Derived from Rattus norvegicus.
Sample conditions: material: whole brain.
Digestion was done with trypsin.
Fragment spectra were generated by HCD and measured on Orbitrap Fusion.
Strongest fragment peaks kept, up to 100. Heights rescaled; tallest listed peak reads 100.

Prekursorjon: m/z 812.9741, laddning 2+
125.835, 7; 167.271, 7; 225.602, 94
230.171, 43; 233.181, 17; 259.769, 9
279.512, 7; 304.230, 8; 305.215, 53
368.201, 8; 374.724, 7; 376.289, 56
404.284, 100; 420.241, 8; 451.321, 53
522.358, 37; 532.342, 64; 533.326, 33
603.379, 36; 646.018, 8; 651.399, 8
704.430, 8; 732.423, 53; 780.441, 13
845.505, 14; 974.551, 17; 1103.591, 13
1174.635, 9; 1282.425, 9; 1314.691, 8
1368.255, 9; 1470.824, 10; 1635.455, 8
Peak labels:
y1 451.32
y2 522.36
y3 651.40
y4 780.44
b1 404.28
b2 532.34
b3 603.38
b4 732.42
b5 845.51
b6 974.55
b7 1103.59
b8 1174.64
a1 376.29
a4 704.43
cleaved tag 305.22
Rank 1: (tmtpro)-VQAELEEAK(tmtpro)
Chance of being right: 99%
Chemical formula: C59[13C]14H123N13[15N]4O23
Bond coverage: 8 of 8
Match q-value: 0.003
From protein: Lamin B2 (Lmnb2, D3ZLC1)
Protein positions: 120-128
Taxon: Rattus norvegicus
Measured neutral mass: 1623.934 Da